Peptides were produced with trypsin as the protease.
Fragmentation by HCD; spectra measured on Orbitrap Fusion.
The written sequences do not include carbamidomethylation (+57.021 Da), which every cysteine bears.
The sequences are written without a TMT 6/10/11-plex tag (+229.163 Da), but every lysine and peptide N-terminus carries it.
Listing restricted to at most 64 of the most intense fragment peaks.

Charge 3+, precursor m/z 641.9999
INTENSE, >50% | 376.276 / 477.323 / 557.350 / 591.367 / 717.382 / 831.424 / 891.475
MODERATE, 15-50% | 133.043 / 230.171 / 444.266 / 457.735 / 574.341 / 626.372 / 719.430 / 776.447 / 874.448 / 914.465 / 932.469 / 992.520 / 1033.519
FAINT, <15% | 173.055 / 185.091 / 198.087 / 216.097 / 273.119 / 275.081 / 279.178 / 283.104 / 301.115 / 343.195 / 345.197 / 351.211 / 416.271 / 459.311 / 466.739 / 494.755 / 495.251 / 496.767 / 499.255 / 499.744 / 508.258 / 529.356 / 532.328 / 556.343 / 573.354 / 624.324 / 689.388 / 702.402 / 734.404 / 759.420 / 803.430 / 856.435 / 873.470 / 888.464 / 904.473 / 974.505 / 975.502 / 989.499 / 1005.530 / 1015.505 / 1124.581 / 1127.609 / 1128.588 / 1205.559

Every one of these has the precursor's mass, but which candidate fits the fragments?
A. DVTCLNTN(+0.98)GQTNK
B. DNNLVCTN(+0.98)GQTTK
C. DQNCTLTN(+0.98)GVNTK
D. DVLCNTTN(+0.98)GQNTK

Final answer: D, DVLCNTTN(+0.98)GQNTK. Series b and y, matched ions: 12 for A, 3 for B, 4 for C and 16 for D.

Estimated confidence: secure
Labelled peaks:
y1: 376.276
y2: 477.323
y3: 591.367
y4: 719.430
y5: 776.447
y6: 891.475
y7: 992.520
y7²⁺: 496.767
b1: 345.197
b2: 444.266
b3: 557.350
b4: 717.382
b5: 831.424
b6: 932.469
b7: 1033.519
b9: 1205.559
y2-H2O: 459.311
y3-H2O: 573.354
y3-NH3: 574.341
y4-NH3: 702.402
y4-H2O²⁺: 351.211
y5-NH3: 759.420
y6-H2O: 873.470
y6-NH3: 874.448
y7-H2O: 974.505
y7-NH3: 975.502
b6-H2O: 914.465
b7-H2O: 1015.505
a2: 416.271
a3: 529.356
a4: 689.388
a5: 803.430
a6: 904.473
a7: 1005.530
internal N(+0.98)G: 173.055
internal NT-H2O: 198.087
internal NT: 216.097
internal CN: 275.081
internal N(+0.98)GQ: 301.115
imm C(cam): 133.043
cleaved tag: 230.171